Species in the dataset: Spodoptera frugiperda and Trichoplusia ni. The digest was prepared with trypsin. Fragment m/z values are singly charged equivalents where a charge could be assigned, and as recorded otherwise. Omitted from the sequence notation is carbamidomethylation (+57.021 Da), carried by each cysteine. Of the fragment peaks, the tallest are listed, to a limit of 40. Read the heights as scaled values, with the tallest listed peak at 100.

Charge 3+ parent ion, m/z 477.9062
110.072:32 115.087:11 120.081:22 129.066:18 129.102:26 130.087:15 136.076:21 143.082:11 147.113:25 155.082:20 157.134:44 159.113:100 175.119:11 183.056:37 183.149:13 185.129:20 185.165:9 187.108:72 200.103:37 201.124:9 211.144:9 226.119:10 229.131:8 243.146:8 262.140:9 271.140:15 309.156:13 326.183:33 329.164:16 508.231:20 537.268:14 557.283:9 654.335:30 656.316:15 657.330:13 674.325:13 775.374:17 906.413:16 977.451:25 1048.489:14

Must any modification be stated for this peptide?
No, there is none to report.

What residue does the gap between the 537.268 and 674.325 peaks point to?
The gap amounts to 137.057; the matching residue is histidine (H) at residue mass 137.059.

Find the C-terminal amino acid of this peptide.
Lysine, K.

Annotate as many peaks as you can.
147.113 [y1 +K] | 262.140 [y2 +D] | 537.268 [y4 +FQ] | 674.325 [y5 +H] | 775.374 [y6 +T] | 906.413 [y7 +M] | 977.451 [y8 +A] | 1048.489 [y9 +A] | 185.129 [b2 +LA] | 129.102 [y1-H2O] | 130.087 [y1-NH3] | 656.316 [y5-H2O] | 157.134 [a2] | 200.103 [internal-AGA] | 271.140 [internal-AGAA] | 110.072 [Imm-H] | 120.081 [Imm-F]

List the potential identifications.
LAGAAAAMTHFQDK
Conf.: high, 99%

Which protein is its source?
Uncharacterized protein LOC118277469 isoform X1 (LOC118277469, A0A9R0EX24, Spodoptera frugiperda), residues 6769 to 6782 (other genes whose proteins hold it: 2).

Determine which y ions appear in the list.
y1, y2, y4, y5, y6, y7, y8 and y9.